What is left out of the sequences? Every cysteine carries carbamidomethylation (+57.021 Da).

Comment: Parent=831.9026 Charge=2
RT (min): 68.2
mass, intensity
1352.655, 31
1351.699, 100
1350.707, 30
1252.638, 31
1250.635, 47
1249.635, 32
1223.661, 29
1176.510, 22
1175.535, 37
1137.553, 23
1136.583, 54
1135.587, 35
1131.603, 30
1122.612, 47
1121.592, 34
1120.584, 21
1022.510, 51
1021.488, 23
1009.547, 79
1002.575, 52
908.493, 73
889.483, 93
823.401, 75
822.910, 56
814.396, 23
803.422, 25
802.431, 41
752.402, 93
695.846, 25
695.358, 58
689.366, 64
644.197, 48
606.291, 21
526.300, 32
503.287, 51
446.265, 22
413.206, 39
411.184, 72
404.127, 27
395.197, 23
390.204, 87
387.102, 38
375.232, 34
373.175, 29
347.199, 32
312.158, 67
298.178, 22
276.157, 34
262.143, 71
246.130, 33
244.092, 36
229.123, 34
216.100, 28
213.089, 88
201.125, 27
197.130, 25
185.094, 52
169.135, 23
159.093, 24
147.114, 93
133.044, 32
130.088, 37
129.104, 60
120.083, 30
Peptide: QDCQELSLWINEK
Reliability: 0.99
Other possibilities: none close
Precursor error: +11.3 ppm
Intensity explained: 37%
Backbone bonds with an ion: 11 of 12
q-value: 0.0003
Protein match: Spectrin beta chain, non-erythrocytic 1 (SPTBN1, Q01082)
Protein's organism: Homo sapiens
Neutral mass: 1661.791 Da
Specificity: one end was not made by the enzyme
Stretches of unproven order: Q1-D2
Annotated peaks:
147.11  y1
889.48  y7
390.20  y3
823.40  parent-NH3^2
689.37  y5
129.10  y1-H2O
822.91  parent-H2O^2
1002.58  y8
503.29  y4
644.20  b5-NH3
802.43  y6
387.10  b3-NH3
130.09  y1-NH3
244.09  b2
276.16  y2
133.04  imm(C(cam))
1131.60  y9
373.18  y3-NH3
216.10  a2
404.13  b3
159.09  imm(W)

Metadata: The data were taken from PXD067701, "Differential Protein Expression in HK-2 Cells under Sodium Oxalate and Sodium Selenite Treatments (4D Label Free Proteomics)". Sample source (organism): Homo sapiens. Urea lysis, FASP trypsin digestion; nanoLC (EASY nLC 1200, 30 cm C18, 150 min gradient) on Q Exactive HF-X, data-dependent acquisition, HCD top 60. Sample conditions: strain: HK-2; material: cells. The digesting enzyme was trypsin. Dissociation method: HCD.